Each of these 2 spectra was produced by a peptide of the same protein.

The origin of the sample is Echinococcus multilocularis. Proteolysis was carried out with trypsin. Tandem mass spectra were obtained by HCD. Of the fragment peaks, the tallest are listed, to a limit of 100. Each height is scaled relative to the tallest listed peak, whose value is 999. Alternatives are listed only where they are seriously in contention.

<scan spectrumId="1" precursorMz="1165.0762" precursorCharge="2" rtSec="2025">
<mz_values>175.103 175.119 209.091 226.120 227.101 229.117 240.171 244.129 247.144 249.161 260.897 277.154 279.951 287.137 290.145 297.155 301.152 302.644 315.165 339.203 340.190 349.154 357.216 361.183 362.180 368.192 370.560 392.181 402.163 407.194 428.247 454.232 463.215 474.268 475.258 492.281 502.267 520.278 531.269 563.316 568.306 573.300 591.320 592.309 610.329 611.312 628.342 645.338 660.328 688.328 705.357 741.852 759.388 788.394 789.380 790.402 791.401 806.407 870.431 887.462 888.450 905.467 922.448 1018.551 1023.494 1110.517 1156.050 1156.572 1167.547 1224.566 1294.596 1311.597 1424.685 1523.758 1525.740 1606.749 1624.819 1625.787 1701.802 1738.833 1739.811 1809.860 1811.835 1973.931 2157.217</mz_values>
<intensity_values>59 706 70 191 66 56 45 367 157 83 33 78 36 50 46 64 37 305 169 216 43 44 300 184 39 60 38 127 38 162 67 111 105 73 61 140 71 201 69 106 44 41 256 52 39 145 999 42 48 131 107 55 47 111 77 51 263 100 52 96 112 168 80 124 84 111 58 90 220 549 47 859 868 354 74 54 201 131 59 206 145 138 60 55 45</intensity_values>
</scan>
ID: KDLYANTVLSGGSTMYPGIADR
Estimated confidence: near certain, 99%
Annotated peaks: 175.119 y1 +R, 290.145 y2 +D, 361.183 y3 +A, 474.268 y4 +I, 628.342 y6 +PG, 791.401 y7 +Y, 922.448 y8 +M, 1023.494 y9 +T, 1110.517 y10 +S, 1167.547 y11 +G, 1224.566 y12 +G, 1311.597 y13 +S, 1424.685 y14 +L, 1523.758 y15 +V, 1624.819 y16 +T, 1738.833 y17 +N, 1809.860 y18 +A, 244.129 b2 +KD, 357.216 b3 +L, 520.278 b4 +Y, 591.320 b5 +A, 705.357 b6 +N, 806.407 b7 +T, 905.467 b8 +V, 1018.551 b9 +L, 610.329 b12^2 +SGG, 1701.802 b16, 611.312 y6-NH3, 1294.596 y13-NH3, 226.120 b2-H2O, 227.101 b2-NH3, 339.203 b3-H2O, 340.190 b3-NH3, 502.267 b4-H2O, 573.300 b5-H2O, 688.328 b6-NH3, 788.394 b7-H2O, 789.380 b7-NH3, 887.462 b8-H2O, 888.450 b8-NH3, 492.281 a4, 563.316 a5, 1156.572 precursor-NH3^2, 229.117 internal DL, 249.161 internal LY-CO, 277.154 internal LY, 287.137 internal ANT, 297.155 internal NTV-H2O, 315.165 internal NTV, 349.154 internal YAN, 392.181 internal DLY, 454.232 internal PGIAD

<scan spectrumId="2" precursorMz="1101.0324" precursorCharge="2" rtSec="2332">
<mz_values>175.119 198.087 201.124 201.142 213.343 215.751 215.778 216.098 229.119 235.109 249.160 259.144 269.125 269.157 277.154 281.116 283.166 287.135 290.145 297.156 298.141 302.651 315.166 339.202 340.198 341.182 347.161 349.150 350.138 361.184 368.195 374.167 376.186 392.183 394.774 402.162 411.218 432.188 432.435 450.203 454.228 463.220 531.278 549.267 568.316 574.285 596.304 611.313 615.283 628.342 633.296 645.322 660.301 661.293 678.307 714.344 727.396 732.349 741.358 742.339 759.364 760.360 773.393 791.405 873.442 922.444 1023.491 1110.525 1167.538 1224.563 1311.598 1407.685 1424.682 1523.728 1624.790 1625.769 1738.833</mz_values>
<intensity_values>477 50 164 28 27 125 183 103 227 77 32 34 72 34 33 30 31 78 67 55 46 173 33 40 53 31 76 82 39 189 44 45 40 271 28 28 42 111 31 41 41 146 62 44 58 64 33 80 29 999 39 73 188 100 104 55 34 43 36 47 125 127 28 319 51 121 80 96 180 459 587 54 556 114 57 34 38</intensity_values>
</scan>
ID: DLYANTVLSGGSTMYPGIADR
Estimated confidence: near certain, 99%
Annotated peaks: 175.119 y1 +R, 290.145 y2 +D, 361.184 y3 +A, 628.342 y6 +PGI, 791.405 y7 +Y, 922.444 y8 +M, 1023.491 y9 +T, 1110.525 y10 +S, 1167.538 y11 +G, 1224.563 y12 +G, 1311.598 y13 +S, 1424.682 y14 +L, 1523.728 y15 +V, 1624.790 y16 +T, 1738.833 y17 +N, 229.119 b2 +DL, 392.183 b3 +Y, 463.220 b4 +A, 678.307 b6 +NT, 611.313 y6-NH3, 773.393 y7-H2O, 374.167 b3-H2O, 660.301 b6-H2O, 759.364 b7-H2O, 760.360 b7-NH3, 873.442 b8-NH3, 201.124 a2, 198.087 internal NT-H2O, 216.098 internal NT, 235.109 internal YA, 249.160 internal LY-CO, 269.125 internal ANT-H2O, 277.154 internal LY, 287.135 internal ANT, 297.156 internal NTV-H2O, 315.166 internal NTV, 339.202 internal PGIA, 349.150 internal YAN, 454.228 internal PGIAD

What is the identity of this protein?
Actin cytoplasmic type 5 (EmuJ_000036300, A0A087VX00).

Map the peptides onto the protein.
KDLYANTVLSGGSTMYPGIADR (294-315), DLYANTVLSGGSTMYPGIADR (295-315).

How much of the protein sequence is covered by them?
22 of 378 residues; coverage 6%.